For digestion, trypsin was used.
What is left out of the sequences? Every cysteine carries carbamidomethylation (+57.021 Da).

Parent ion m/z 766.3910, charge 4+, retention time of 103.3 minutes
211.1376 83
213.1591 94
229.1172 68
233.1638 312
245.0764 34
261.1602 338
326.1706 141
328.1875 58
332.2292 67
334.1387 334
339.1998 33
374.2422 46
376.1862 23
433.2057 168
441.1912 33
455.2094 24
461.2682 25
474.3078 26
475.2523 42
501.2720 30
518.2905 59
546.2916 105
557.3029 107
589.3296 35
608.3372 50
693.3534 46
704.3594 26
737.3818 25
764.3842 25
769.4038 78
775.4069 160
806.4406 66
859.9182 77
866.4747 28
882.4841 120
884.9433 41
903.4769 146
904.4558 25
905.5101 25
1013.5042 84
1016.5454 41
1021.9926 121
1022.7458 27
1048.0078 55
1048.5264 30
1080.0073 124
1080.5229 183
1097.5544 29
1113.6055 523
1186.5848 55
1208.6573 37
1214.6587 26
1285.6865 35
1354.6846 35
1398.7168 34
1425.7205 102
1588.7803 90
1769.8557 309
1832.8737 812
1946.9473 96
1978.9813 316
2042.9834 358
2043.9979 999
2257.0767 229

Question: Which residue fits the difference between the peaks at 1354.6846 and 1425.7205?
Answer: For a gap of 71.0359, the match is alanine (A), with residue mass 71.0371.

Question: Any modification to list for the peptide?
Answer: Yes, report oxidation on M16.

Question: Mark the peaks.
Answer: 332.23: y3, 461.27: y4, 608.34: y5, 737.38: y6, 1354.68: y11, 1425.72: y12, 1588.78: y13, 1832.87: y15, 2042.98: y17, 1021.99: y17++, 2257.08: y19, 334.14: b3, 433.21: b4, 546.29: b5, 693.35: b6, 806.44: b7, 905.51: b8, 704.36: y12-H2O++, 1013.50: y17-NH3++, 518.29: a5, 326.17: int. DPI, 328.19: int. LVD, 374.24: int. LFL, 376.19: int. FEV, 455.21: int. PIDE, 475.25: int. FLVD

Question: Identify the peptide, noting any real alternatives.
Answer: GFEVLFLVDPIDEYAM(+15.99)TQLKEFEGKK, very high, 99%
Another precursor seems to contribute: LLEQGDLIMATPLQWDVLSR, 3+, precursor 766.74. Ions: 589.33: y5, 769.40: b7, 775.41: y6, 882.48: b8, 1016.55: y8, 1113.61: y9, 1285.69: y11